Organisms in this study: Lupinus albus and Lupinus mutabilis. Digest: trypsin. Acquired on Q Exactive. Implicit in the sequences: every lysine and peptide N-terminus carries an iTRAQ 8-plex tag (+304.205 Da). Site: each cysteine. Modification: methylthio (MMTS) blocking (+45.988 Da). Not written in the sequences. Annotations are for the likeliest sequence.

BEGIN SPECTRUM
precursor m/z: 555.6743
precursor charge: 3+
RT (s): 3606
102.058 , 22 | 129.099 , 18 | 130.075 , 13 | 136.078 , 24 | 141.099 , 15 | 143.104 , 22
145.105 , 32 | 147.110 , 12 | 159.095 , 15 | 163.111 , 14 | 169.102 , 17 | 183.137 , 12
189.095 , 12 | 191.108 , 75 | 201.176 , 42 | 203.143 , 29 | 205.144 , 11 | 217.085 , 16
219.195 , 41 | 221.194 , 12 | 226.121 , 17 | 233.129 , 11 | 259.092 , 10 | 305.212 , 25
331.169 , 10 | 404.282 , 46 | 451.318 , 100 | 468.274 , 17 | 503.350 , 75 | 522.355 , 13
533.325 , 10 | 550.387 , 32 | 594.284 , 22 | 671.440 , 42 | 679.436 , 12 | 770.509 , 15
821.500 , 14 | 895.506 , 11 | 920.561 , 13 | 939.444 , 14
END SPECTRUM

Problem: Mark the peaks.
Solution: 305.212 [cleaved tag], 404.282 [b1], 451.318 [y1], 503.350 [b2], 550.387 [y2], 671.440 [b4], 679.436 [y3], 770.509 [b5], 895.506 [y5]

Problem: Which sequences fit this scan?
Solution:
1) VVPAVSEEVK 99%

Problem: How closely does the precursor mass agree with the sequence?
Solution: Taking 555.6729 as the calculated m/z, the error equals +2.4 ppm.